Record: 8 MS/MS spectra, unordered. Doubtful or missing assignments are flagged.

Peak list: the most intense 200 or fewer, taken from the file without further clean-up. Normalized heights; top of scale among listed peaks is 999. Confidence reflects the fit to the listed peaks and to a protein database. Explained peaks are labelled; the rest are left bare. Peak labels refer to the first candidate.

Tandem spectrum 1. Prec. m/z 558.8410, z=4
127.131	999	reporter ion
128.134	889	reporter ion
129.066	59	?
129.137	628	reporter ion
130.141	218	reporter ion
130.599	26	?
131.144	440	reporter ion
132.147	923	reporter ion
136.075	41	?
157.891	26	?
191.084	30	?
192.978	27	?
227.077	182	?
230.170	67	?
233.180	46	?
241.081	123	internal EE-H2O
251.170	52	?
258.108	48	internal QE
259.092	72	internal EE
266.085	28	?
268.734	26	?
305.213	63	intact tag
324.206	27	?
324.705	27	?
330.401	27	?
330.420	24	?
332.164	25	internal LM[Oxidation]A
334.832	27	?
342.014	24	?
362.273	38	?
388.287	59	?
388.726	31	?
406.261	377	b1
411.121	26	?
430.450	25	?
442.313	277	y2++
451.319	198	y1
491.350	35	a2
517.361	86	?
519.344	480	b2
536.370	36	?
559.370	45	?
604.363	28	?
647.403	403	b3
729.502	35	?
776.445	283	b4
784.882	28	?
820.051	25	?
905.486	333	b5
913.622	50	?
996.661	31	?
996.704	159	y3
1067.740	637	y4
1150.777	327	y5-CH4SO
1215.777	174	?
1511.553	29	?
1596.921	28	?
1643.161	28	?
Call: [TMTpro]-TLQEELM[Oxidation]ALK[TMTpro]K[TMTpro]
Conf.: 0.99
Modified residues: a TMTpro tag on the N-terminus, oxidation on M7, a TMTpro tag on K10 and a TMTpro tag on K11
Theoretical neutral mass: 2231.3381 Da
Precursor error: -1.4 ppm
Source protein: Keratin, type I cytoskeletal 9 (KRT9, P35527)
Location: 280-290
Precursor neutral mass: 2231.335 Da

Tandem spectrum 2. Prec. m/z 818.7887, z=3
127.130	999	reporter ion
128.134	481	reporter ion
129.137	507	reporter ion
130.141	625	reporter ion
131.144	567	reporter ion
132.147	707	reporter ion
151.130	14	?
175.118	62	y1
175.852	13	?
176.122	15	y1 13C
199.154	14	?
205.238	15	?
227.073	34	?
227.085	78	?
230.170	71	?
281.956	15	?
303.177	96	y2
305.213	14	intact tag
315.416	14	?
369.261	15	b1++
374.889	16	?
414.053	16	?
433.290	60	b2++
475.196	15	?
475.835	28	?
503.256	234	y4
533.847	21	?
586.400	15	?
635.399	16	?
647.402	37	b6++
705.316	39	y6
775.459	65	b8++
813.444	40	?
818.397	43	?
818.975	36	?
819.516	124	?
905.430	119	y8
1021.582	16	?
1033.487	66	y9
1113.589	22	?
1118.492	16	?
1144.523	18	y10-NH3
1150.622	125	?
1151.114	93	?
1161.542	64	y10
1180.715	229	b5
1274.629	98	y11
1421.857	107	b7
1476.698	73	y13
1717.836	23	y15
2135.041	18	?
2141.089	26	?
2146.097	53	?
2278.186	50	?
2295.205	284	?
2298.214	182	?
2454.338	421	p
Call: [TMTpro]-K[TMTpro]QISN[Deamidated]LQQSISDAEQR
Conf.: 0.90
Modified residues: a TMTpro tag on the N-terminus, a TMTpro tag on K1 and deamidation on N5
Theoretical neutral mass: 2453.3371 Da
Precursor error: +2.9 ppm
Source protein: Keratin, type II cytoskeletal 1 (KRT1, P04264)
Location: 417-432
Precursor neutral mass: 2453.344 Da

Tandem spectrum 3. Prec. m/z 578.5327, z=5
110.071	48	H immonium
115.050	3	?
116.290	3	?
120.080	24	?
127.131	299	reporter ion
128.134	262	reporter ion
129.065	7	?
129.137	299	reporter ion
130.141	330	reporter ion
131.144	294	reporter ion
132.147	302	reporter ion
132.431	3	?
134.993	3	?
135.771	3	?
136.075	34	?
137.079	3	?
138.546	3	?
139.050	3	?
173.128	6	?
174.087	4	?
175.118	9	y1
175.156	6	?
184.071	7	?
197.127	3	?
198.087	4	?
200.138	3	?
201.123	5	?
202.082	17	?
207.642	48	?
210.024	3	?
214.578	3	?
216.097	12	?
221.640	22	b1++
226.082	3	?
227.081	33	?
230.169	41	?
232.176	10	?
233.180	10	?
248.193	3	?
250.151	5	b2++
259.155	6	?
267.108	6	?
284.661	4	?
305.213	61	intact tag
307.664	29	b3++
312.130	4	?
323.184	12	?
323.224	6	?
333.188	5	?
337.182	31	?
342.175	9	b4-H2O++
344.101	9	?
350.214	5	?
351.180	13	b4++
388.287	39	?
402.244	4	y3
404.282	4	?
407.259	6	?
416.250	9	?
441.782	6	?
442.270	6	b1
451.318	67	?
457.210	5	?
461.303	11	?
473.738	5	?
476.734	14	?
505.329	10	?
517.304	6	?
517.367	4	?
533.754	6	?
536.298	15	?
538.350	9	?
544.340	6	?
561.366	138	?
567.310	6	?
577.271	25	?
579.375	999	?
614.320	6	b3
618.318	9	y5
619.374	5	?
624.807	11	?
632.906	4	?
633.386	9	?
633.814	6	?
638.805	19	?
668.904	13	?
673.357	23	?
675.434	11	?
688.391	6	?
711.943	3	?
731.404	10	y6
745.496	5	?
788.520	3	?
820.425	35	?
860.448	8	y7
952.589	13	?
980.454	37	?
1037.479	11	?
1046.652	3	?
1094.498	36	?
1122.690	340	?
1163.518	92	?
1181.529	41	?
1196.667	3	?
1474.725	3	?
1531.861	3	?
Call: [TMTpro]-HGDSVK[TMTpro]NTK[TMTpro]M[Oxidation]EISELNR selected as M+2
Conf.: 0.60
Precursor neutral mass: 2887.627 Da (M+2 peak)

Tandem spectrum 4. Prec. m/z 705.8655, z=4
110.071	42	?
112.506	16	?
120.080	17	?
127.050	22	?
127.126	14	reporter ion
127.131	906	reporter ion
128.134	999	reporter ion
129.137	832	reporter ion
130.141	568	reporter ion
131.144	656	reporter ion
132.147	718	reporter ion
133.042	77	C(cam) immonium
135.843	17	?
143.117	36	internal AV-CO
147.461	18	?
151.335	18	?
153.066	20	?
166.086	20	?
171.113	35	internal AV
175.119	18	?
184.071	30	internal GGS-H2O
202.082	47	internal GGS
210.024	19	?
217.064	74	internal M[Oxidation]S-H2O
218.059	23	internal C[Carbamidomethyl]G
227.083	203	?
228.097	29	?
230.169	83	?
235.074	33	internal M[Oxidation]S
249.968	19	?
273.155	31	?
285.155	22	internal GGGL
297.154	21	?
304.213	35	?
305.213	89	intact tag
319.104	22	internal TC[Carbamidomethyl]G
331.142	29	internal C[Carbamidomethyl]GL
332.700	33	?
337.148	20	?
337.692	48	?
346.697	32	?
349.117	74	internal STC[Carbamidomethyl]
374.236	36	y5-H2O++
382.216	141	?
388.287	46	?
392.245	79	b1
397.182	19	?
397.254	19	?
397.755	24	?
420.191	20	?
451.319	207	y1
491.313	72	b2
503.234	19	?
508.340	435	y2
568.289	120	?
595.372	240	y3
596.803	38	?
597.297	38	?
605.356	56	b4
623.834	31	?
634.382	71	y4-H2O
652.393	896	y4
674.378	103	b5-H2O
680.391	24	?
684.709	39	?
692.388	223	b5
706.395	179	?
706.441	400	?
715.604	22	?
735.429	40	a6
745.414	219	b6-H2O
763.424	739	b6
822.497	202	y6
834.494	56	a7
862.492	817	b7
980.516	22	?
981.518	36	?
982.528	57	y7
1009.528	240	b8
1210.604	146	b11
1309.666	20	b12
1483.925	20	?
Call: [TMTpro]-SVGGSAVM[Oxidation]SGGVGGGLGSTC[Carbamidomethyl]GLGSGK[TMTpro]
Conf.: 0.99
Modified residues: a TMTpro tag on the N-terminus, oxidation on M8, carbamidomethylation on C20 and a TMTpro tag on K26
Theoretical neutral mass: 2819.4403 Da
Precursor error: -2.6 ppm
Precursor neutral mass: 2819.433 Da

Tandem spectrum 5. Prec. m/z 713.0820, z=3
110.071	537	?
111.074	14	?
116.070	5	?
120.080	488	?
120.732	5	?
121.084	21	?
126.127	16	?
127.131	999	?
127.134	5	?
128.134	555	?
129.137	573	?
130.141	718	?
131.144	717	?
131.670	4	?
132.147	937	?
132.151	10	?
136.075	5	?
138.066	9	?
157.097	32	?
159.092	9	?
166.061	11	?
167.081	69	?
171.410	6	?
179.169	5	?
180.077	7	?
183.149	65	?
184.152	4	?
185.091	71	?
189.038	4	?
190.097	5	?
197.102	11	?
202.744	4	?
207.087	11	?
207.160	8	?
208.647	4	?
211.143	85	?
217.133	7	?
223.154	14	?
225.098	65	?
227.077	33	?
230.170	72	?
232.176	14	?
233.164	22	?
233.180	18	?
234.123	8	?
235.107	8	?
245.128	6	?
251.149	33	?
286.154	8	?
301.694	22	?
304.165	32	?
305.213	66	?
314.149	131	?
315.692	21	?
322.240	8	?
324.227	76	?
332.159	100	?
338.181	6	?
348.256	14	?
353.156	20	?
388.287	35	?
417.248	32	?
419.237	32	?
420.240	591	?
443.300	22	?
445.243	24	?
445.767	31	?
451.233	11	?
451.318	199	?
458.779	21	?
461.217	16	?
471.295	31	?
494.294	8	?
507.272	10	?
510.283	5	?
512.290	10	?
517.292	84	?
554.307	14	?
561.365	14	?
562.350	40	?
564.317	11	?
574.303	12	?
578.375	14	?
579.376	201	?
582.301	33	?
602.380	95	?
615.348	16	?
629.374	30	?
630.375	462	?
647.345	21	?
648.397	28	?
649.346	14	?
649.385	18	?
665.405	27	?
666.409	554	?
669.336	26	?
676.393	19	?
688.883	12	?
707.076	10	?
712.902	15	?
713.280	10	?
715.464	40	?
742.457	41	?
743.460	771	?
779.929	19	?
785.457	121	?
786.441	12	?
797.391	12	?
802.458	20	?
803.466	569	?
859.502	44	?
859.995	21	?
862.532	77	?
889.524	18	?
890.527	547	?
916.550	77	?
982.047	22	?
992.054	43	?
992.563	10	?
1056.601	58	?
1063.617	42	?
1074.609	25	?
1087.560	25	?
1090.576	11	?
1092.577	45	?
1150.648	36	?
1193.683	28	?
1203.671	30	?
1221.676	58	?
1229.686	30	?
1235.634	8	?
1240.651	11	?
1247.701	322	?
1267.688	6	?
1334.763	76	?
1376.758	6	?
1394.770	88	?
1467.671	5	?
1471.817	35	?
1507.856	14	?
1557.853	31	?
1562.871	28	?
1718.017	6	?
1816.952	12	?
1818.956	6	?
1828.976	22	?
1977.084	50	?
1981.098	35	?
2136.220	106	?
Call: not identified
Precursor neutral mass: 2136.224 Da

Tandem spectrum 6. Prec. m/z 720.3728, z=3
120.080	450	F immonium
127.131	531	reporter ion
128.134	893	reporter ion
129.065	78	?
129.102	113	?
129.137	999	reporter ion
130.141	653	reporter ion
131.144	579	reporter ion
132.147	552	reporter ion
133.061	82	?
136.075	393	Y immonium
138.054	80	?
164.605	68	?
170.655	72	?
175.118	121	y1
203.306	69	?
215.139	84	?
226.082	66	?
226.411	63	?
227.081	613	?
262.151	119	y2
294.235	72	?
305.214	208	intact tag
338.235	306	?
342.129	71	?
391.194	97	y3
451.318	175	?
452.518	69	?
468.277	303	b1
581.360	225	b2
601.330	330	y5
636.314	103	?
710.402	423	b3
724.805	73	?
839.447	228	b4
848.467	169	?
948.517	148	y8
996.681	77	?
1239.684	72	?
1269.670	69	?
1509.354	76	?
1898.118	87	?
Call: [TMTpro]-YLEENQETFVPLESR selected as M+1
Conf.: 0.98
Modified residues: a TMTpro tag on the N-terminus
Theoretical neutral mass: 2157.0915 Da
Source protein: Nestin (Nes, P21263)
Location: 882-896
Precursor neutral mass: 2158.097 Da (M+1 peak)

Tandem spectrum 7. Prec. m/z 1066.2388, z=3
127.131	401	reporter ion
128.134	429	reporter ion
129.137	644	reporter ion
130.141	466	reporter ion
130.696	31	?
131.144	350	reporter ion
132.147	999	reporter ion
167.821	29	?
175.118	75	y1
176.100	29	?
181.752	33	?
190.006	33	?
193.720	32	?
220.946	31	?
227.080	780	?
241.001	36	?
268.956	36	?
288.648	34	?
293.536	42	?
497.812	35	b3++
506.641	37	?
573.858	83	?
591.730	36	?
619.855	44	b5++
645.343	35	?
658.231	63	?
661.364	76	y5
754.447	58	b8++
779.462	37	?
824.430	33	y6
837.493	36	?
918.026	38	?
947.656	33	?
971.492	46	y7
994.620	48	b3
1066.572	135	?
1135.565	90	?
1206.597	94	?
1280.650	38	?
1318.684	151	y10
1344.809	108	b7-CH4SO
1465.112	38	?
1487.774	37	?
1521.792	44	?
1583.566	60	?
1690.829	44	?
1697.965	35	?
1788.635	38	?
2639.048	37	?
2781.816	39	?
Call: [TMTpro]-QK[TMTpro]EPM[Oxidation]IGVNQELAYFYPELFR
Conf.: 0.80
Alternative assignments: [TMTpro]-QK[TMTpro]EP[Oxidation]MIGVNQELAYFYPELFR (0.10)
Same sequence; the site is what is uncertain.
Source protein: Alpha-S1-casein (CSN1S1, P02662)
Location: 146-166
Precursor neutral mass: 3195.695 Da

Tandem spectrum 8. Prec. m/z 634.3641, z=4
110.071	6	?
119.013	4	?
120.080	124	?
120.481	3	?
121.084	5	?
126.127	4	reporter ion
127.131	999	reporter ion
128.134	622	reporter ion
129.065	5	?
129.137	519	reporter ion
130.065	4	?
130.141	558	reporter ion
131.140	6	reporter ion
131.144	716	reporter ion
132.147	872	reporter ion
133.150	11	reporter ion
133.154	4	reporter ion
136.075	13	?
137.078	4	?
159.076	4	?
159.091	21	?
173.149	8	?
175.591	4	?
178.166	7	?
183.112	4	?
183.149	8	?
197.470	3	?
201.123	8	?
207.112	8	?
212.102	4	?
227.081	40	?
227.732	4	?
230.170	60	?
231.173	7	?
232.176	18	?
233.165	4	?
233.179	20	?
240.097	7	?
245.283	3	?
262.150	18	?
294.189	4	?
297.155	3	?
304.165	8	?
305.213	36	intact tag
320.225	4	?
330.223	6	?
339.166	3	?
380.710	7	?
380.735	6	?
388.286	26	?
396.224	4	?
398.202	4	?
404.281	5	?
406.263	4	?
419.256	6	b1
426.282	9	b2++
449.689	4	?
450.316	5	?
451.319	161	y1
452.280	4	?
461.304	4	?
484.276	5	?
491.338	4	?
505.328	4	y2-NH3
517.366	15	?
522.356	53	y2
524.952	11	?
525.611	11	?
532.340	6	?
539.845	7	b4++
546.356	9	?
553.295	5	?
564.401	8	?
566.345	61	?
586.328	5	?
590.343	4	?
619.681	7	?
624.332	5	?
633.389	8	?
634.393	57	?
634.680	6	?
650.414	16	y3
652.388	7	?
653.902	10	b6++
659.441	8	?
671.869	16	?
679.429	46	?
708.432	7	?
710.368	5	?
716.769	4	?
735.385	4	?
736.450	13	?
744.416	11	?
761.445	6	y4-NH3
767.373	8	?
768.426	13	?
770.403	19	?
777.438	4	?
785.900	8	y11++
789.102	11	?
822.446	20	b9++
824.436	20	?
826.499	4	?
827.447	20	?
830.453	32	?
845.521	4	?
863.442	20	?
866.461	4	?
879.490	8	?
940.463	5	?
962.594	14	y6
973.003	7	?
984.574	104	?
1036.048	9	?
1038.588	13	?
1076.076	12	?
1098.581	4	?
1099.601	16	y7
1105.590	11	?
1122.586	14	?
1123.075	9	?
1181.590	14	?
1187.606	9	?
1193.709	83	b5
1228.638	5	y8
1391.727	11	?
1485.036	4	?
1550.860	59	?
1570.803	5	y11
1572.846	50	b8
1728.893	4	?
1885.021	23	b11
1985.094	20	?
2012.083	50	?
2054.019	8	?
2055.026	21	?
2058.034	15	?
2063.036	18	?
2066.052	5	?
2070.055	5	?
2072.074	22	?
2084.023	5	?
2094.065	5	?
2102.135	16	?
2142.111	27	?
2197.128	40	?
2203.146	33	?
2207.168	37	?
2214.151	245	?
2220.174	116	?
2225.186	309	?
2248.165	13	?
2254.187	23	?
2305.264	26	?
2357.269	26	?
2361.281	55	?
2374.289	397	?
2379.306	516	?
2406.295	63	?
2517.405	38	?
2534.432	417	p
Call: [TMTpro]-NK[TMTpro]LNDLEDALQQAK[TMTpro] and a sodium ion in place of a proton (+21.982 Da), position not fixed by the fragments
Conf.: 0.40
Precursor neutral mass: 2533.427 Da

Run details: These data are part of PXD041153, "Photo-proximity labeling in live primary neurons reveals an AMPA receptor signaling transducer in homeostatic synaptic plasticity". Sample species: Rattus norvegicus. The peptides result from digestion with trypsin. Acquisition instrument: Orbitrap Exploris 480. Fragment m/z values are singly charged equivalents where a charge could be assigned, and as recorded otherwise.